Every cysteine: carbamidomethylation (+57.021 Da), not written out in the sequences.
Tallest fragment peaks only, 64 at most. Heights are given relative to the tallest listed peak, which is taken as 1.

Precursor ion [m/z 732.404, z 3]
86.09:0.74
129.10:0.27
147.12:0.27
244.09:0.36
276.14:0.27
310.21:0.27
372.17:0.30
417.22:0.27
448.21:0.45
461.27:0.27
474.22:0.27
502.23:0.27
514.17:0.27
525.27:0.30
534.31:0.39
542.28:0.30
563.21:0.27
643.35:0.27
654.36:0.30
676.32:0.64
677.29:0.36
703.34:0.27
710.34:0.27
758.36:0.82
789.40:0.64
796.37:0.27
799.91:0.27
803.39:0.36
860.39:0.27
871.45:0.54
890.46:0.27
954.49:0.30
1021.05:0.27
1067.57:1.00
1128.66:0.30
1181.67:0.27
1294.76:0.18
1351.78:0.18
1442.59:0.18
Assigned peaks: y6 676.32, y7 789.40, y10 1128.66, b8 643.35, b9 758.36, b10 871.45, b12 1067.57, y1-18 129.10, L/I immonium 86.09
Top candidate: TGVGGTGIDIPVLLLLIDGDEK (0.90)
Modified residues: none
Molecular formula: C98H167N23O33
Bonds covered: 6 of 21
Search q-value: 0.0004
Taxon: Homo sapiens
Residues the ladder does not order: T1-I8, P11-V12, I17-K22

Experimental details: organism=Homo sapiens. Digestion was done with trypsin. What were the spectra measured on? TripleTOF 5600.